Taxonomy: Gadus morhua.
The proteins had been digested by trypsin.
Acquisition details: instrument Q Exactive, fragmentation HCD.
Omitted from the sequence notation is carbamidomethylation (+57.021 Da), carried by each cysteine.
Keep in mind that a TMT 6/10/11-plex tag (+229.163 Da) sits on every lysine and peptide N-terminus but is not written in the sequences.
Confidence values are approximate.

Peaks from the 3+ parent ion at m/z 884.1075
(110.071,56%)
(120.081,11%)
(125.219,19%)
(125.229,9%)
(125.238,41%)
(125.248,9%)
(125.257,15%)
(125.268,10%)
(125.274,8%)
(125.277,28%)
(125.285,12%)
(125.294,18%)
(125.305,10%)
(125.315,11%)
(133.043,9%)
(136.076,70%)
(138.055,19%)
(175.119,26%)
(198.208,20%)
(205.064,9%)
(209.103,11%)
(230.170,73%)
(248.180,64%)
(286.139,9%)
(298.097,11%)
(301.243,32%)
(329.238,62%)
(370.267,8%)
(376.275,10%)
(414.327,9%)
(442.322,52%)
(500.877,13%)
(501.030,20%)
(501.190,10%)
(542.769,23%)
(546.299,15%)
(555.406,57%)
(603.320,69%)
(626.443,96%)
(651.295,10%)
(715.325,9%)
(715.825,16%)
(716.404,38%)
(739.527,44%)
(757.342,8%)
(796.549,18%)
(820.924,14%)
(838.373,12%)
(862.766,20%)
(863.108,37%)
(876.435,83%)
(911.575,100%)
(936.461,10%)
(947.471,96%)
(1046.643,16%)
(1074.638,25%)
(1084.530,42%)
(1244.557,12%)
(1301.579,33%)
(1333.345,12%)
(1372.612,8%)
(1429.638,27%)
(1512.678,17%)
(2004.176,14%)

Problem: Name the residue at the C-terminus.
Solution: Arginine, written R.

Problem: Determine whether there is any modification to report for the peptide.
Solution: Yes (oxidation on M9).

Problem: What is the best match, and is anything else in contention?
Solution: VILALGDYM(ox)GAGCHACIGGTNVR, 99%

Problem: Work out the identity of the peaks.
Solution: 110.071 is immonium H; 133.043 is immonium C(cam); 136.076 is immonium Y; 175.119 is y1; 205.064 is int(M(ox)G); 209.103 is int(HA); 230.170 is cleaved tag; 286.139 is int(LGD); 298.097 is int(CH); 301.243 is a1; 329.238 is b1; 414.327 is a2; 442.322 is b2; 542.769 is y10^2; 546.299 is y5; 555.406 is b3; 603.320 is y6; 626.443 is b4; 651.295 is y12^2; 715.325 is y14^2; 716.404 is y7; 739.527 is b5; 796.549 is b6; 876.435 is y8; 911.575 is b7; 947.471 is y9; 1046.643 is a8; 1074.638 is b8; 1084.530 is y10; 1244.557 is y11; 1301.579 is y12; 1372.612 is y13; 1429.638 is y14; 1512.678 is y15-CH4SO

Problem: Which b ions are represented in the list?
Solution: b1, b2, b3, b4, b5, b6, b7 and b8.